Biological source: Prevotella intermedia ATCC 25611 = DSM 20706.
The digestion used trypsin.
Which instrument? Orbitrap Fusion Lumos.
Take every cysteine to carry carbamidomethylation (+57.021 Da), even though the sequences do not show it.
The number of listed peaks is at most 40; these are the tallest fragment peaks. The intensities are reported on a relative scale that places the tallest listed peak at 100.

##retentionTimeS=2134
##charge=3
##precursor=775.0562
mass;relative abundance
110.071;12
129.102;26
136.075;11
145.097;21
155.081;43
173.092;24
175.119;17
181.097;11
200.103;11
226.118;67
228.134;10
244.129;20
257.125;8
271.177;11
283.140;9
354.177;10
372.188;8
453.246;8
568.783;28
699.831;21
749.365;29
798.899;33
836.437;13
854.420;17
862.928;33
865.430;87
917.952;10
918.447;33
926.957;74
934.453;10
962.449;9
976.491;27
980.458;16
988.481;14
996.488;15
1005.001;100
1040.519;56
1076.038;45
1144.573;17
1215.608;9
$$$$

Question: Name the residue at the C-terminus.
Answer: R (arginine).

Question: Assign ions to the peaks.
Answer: imm(H) 110.071, imm(Y) 136.075, a2 145.097, b2-H2O 155.081, b2 173.092, y1 175.119, AAG internal 200.103, b3-H2O 226.118, VQ internal 228.134, b3 244.129, QQ internal 257.125, b5-H2O 354.177, b5 372.188, b6-H2O 453.246, y9²⁺ 568.783, y11²⁺ 699.831, y12²⁺ 749.365, y13²⁺ 798.899, y14-NH3²⁺ 854.420, y14²⁺ 862.928, y7 865.430, y15-H2O²⁺ 917.952, y15-NH3²⁺ 918.447, y15²⁺ 926.957, y16²⁺ 976.491, y8 980.458, y17-NH3²⁺ 996.488, y17²⁺ 1005.001, y18²⁺ 1040.519, y19²⁺ 1076.038

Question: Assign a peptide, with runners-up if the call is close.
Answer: ATAAGVQQVVFDRN(+0.98)GYLYHGR
Conf.: 0.98
Other candidates: none

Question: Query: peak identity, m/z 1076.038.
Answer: The ion y19²⁺ gives the peak at m/z 1076.038; it corresponds to the last 19 residues (AAGVQQVVFDRNGYLYHGR), charge 2+.

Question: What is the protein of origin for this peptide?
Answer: Large ribosomal subunit protein uL18 (rplR, A0A2D3NDF7), residues 79 to 99.

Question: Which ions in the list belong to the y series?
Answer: y1, y7, y8, y9, y11, y12, y13, y14, y15, y16, y17, y18 and y19.